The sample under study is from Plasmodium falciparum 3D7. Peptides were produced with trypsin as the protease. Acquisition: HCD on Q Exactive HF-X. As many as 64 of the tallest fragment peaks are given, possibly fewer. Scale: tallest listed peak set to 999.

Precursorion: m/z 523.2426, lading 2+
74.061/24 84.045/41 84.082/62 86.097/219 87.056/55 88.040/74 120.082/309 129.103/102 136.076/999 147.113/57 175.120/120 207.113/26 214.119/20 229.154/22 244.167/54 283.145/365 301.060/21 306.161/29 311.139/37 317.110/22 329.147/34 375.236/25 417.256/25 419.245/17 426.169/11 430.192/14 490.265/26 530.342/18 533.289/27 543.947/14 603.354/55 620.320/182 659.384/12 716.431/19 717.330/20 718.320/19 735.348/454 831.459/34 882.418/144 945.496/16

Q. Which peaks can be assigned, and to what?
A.
mz,ion
175.120,y1+
306.161,y2+
419.245,y3+
533.289,y4+
620.320,y5+
735.348,y6+
882.418,y7+
311.139,b2+
426.169,b3+
718.320,y6-NH3+
283.145,a2+
317.110,internal DSN
430.192,internal DSNI
86.097,immonium L/I
87.056,immonium N
88.040,immonium D
120.082,immonium F
136.076,immonium Y

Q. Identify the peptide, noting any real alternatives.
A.
1) YFDSNIMR - 99%

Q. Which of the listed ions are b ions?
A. b2 and b3.

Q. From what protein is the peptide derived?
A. Plasmodium RESA N-terminal domain-containing protein (PF3D7_0831400, C0H4Z7), residues 150 to 157.